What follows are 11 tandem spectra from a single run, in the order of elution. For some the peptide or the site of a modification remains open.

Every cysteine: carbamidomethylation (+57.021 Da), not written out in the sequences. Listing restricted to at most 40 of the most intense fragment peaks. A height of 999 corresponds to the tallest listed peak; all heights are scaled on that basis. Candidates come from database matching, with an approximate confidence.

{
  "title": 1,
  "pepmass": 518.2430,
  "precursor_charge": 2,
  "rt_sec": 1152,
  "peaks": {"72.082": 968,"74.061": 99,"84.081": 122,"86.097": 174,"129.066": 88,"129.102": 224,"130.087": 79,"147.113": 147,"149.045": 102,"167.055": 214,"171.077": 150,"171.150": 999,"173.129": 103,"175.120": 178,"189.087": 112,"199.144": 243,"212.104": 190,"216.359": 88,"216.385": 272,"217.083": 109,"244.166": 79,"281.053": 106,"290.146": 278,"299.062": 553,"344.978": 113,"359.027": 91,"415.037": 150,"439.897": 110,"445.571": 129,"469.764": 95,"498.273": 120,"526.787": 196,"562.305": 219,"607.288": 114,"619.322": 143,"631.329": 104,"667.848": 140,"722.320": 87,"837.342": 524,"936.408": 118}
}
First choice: VVDEM[+15.9949]DGVR, moderate
Observed mass: 1034.471 Da
Peak annotations: a2 = 171.15 | imm(V) = 72.08 | y7 = 837.34 | b2 = 199.14 | y1 = 175.12 | y8 = 936.41 | y6 = 722.32

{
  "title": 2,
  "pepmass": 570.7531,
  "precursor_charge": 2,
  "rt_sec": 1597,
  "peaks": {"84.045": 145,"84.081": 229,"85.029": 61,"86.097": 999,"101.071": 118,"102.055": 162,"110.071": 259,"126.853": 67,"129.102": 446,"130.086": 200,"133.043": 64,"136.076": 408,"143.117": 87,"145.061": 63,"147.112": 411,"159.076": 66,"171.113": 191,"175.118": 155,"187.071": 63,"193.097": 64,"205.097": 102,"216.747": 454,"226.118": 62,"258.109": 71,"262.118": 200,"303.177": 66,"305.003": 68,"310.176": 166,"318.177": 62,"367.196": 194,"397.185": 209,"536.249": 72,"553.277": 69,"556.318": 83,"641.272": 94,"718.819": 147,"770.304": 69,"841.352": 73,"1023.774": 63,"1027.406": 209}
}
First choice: IGEAECYGNK, high
Modified residues: only the fixed ones
Chemical formula: C47H73N13O18S
Calculated monoisotopic mass: 1139.4917 Da
Observed mass: 1139.492 Da
Stretches of unproven order: C6-Y7, G8-N9
Peak annotations: imm(L/I) = 86.10 | y1-H2O = 129.10 | y1 = 147.11 | imm(Y) = 136.08 | imm(K-NH3) = 84.08 | y9 = 1027.41 | y1-NH3 = 130.09 | b2 = 171.11 | imm(E) = 102.06 | imm(E-H2O) = 84.05 | y5 = 641.27 | a2 = 143.12 | y7 = 841.35 | int. GEA = 258.11 | y6 = 770.30 | int. GE-CO = 159.08 | imm(C(cam)) = 133.04 | int. GE = 187.07 | y3 = 318.18

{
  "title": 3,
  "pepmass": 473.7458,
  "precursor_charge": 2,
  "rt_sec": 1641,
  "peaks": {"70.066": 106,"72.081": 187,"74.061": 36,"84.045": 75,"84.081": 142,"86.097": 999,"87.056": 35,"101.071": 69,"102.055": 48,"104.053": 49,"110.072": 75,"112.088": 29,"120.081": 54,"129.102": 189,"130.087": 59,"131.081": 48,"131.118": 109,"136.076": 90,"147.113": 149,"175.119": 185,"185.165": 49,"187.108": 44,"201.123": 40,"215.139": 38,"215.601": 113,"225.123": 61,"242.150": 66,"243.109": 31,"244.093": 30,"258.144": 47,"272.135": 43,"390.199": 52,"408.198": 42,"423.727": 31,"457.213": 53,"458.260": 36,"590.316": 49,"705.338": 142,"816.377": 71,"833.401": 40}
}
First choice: IQDSLNEK, high
Modified residues: none
Chemical formula: C39H67N11O16
Calculated monoisotopic mass: 945.4767 Da
Observed mass: 945.477 Da
Stretches of unproven order: S4-L5, N6-E7
Peak annotations: imm(L/I) = 86.10 | y1-H2O = 129.10 | y1 = 147.11 | y6 = 705.34 | imm(K-NH3) = 84.08 | imm(E-H2O) = 84.05 | y7-NH3 = 816.38 | imm(Q) = 101.07 | b2 = 242.15 | b2-NH3 = 225.12 | y1-NH3 = 130.09 | y3 = 390.20 | y5 = 590.32 | imm(E) = 102.06 | y2-H2O = 258.14 | y7-H2O^2 = 408.20 | int. SL = 201.12 | y7 = 833.40 | imm(N) = 87.06 | int. QD = 244.09

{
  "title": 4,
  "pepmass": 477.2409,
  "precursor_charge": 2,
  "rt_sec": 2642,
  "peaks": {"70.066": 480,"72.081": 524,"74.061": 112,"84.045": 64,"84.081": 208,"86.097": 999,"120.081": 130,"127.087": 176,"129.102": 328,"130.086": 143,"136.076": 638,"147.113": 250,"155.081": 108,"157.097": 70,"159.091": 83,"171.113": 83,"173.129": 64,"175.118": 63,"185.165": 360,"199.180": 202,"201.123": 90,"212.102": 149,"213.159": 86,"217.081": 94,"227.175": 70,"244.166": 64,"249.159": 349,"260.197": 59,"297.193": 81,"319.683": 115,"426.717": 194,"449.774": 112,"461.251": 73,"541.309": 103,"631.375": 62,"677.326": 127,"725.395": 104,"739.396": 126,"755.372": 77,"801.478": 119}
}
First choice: TPNMYSLK, moderate
Observed mass: 952.467 Da
Peak annotations: imm(L/I) = 86.10 | imm(Y) = 136.08 | imm(P) = 70.07 | y1-H2O = 129.10 | y1 = 147.11 | imm(K-NH3) = 84.08 | y7^2 = 426.72 | int. PN = 212.10 | y1-NH3 = 130.09 | a1 = 74.06 | int. SL = 201.12 | a2 = 171.11 | y6 = 755.37 | int. SL-CO = 173.13 | y2 = 260.20

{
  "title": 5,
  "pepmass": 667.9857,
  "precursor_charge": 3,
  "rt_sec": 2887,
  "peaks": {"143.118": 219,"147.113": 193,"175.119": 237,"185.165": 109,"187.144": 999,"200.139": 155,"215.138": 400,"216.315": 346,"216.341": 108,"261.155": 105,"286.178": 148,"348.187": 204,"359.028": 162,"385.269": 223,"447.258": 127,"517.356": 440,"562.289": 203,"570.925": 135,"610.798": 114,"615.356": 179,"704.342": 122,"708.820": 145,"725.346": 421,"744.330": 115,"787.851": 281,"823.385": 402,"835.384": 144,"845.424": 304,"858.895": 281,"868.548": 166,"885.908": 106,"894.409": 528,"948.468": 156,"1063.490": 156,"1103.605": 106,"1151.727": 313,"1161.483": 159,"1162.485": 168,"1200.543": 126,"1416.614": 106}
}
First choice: no peptide assigned
Observed mass: 2000.935 Da
A peptide near this m/z would explain some peaks: GLYGEHSDSSGAIYDVSNK (3+, m/z 666.97): y1 = 147.11 | y2 = 261.16 | y3 = 348.19 | y4 = 447.26 | y6 = 725.35 | b7 = 744.33 | b12 = 1161.48

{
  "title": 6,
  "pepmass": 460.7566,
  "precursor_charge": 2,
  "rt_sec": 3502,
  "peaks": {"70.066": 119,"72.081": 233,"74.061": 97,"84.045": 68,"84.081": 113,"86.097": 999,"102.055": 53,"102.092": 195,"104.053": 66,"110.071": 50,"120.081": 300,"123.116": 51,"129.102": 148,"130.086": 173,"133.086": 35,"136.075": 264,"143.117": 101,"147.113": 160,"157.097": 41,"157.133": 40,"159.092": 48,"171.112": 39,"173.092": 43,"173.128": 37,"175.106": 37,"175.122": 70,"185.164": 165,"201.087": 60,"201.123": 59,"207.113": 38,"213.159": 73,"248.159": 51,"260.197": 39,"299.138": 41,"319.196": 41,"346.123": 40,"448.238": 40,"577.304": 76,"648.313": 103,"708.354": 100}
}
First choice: VLMTMIGR, very low
Observed mass: 919.499 Da
Peak annotations: imm(L/I) = 86.10 | imm(V) = 72.08 | a2 = 185.16 | y6 = 708.35 | imm(T) = 74.06 | y5 = 577.30 | b2 = 213.16 | y1 = 175.12 | imm(M) = 104.05

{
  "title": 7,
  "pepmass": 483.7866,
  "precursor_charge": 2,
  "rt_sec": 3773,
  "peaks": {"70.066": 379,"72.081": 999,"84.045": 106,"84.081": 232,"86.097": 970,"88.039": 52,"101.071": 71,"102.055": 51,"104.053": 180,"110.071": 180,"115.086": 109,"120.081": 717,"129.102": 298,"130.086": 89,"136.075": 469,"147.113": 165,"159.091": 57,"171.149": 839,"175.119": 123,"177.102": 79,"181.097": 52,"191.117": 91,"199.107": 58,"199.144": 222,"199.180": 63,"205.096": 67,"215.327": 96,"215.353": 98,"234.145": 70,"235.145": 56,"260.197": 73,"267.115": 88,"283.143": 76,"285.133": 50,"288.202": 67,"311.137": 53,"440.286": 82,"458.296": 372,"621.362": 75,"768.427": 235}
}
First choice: VVFYPTLK, high
Modified residues: none
Chemical formula: C49H75N9O11
Calculated monoisotopic mass: 965.5586 Da
Observed mass: 965.559 Da
Stretches of unproven order: P5-T6
Peak annotations: imm(V) = 72.08 | imm(L/I) = 86.10 | a2 = 171.15 | imm(F) = 120.08 | imm(Y) = 136.08 | imm(P) = 70.07 | y4 = 458.30 | y1-H2O = 129.10 | y6 = 768.43 | imm(K-NH3) = 84.08 | b2 = 199.14 | y1 = 147.11 | y1-NH3 = 130.09 | y4-H2O = 440.29 | int. FY-CO = 283.14 | y5 = 621.36 | y2 = 260.20 | int. PT = 199.11 | int. FY = 311.14 | int. PT-H2O = 181.10

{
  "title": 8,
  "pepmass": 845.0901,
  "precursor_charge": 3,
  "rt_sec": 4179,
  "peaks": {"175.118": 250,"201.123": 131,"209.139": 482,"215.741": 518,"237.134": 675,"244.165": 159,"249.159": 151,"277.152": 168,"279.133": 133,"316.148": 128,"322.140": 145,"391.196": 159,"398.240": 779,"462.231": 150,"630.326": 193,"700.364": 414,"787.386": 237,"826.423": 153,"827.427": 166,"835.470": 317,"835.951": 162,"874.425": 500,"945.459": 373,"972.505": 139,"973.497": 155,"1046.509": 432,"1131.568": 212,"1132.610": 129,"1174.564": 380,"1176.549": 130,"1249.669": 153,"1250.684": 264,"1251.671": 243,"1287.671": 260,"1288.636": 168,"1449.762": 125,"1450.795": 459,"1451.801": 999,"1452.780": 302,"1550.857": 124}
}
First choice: LYNGLTQEAQGAIQTASSPEVAER, high
Modified residues: none
Chemical formula: C107H173N31O40
Calculated monoisotopic mass: 2532.2456 Da
Observed mass: 2532.248 Da
Stretches of unproven order: L1-Y2, G4-I13, P19-E23
Peak annotations: y8 = 874.43 | y10 = 1046.51 | y6 = 700.36 | y11 = 1174.56 | y9 = 945.46 | y1 = 175.12 | y7 = 787.39 | b2 = 277.15 | b3 = 391.20 | a2 = 249.16

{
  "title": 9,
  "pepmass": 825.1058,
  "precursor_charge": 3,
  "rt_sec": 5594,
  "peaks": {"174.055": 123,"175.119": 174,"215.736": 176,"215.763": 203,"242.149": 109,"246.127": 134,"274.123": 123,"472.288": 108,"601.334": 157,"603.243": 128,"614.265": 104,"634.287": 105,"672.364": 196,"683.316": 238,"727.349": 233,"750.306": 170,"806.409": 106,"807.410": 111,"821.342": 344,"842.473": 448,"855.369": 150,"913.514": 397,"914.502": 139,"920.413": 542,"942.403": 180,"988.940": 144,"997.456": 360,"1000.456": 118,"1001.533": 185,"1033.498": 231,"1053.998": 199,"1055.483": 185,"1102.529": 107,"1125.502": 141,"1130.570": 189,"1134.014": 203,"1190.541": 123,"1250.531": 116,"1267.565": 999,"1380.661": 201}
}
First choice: no peptide assigned
Observed mass: 2472.296 Da

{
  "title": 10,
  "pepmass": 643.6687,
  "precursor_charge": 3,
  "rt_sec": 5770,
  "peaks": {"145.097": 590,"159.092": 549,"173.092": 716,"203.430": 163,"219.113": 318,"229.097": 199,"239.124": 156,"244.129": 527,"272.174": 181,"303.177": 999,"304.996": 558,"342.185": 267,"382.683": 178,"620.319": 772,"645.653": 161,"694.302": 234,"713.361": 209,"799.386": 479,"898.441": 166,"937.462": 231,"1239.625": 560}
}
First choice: TAAFLWPMLVHIMDQR, high
Modified residues: none
Chemical formula: C89H137N23O21S2
Calculated monoisotopic mass: 1927.9801 Da
Observed mass: 1927.984 Da
Stretches of unproven order: T1-A2, F4-L5, P7-V10, H11-D14, Q15-R16
Peak annotations: y2 = 303.18 | y10^2 = 620.32 | b2 = 173.09 | a2 = 145.10 | y10 = 1239.63 | imm(W) = 159.09 | b3 = 244.13 | y6 = 799.39 | int. AF = 219.11 | int. PML = 342.19 | y11^2 = 713.36

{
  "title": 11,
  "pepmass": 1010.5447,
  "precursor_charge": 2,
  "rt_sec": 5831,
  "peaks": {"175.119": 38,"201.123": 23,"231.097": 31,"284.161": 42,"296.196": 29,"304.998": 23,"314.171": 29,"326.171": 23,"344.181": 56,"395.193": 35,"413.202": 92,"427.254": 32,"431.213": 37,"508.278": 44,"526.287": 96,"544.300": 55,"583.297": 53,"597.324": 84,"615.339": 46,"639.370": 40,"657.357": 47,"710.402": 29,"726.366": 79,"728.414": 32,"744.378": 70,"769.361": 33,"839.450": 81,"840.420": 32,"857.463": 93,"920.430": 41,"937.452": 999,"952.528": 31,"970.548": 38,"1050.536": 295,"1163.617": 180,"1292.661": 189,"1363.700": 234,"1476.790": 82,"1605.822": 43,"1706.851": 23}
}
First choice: none found
Observed mass: 2019.075 Da

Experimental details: For digestion, trypsin was used. For these measurements the instrument was Q Exactive HF-X and fragmentation was done by HCD.